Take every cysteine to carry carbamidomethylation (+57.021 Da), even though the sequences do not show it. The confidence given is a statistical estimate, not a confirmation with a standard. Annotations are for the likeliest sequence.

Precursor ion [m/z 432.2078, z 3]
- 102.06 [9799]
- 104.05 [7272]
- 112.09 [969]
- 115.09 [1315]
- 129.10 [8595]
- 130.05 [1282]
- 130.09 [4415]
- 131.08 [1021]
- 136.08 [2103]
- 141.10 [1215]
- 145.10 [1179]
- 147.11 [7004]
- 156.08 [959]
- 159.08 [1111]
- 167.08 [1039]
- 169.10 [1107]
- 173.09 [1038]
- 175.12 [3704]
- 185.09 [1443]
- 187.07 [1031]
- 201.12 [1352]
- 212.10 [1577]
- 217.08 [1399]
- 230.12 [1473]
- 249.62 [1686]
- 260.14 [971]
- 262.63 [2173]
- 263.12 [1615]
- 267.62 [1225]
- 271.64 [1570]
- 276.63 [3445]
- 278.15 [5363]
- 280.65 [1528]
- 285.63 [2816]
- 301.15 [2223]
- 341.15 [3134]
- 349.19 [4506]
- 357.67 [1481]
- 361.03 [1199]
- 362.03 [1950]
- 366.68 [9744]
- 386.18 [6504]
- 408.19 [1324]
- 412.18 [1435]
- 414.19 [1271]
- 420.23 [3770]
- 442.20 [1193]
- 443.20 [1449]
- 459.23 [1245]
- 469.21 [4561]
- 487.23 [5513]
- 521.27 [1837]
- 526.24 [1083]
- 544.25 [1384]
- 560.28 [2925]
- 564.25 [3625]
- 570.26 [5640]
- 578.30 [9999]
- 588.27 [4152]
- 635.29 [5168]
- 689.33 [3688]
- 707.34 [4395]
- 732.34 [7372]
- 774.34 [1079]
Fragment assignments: y1 147.11, y2 278.15, y3 349.19, y4 420.23, y5 521.27, y6 578.30, y7 707.34, b4 386.18, b5 487.23, b6 588.27, b8 774.34, y1-H2O 129.10, y1-NH3 130.09, y2-H2O 260.14, y6-H2O 560.28, y6-H2O^2+ 280.65, y7-H2O 689.33, b5-H2O 469.21, b6-H2O 570.26, b6-H2O^2+ 285.63, a5 459.23, internal-GT-CO 131.08, internal-TA-CO 145.10, internal-GT 159.08, internal-TA 173.09, internal-EG 187.07, internal-DT 217.08, internal-GTAA 301.15, Imm-E 102.06, Imm-M 104.05, Imm-R-NH3 112.09
Matches:
  GRGDTTEGTAAMK [0.99]
PTMs: none
Formula: C50H87N17O21S
Monoisotopic mass: 1293.5983 Da
Explained intensity: 62%
Backbone bonds with an ion: 9 of 12
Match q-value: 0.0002
Precursor neutral mass: 1293.602 Da

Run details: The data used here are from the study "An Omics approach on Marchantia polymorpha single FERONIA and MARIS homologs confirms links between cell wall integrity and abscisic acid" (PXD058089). Sample origin: Marchantia polymorpha. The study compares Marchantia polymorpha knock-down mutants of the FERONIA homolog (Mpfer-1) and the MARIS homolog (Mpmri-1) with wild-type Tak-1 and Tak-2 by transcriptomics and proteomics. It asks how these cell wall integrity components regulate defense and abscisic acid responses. Conditions of this sample: run type: fraction series; material: thallus with rhizoids; pooled conditions: Tak-1, Tak-2, Mpfer-1, Mpmri-1; extract: strong cation exchange fractionation; fraction: SCX fraction 7. Proteolysis: trypsin. Instrument: Q Exactive Plus (fragmentation by HCD).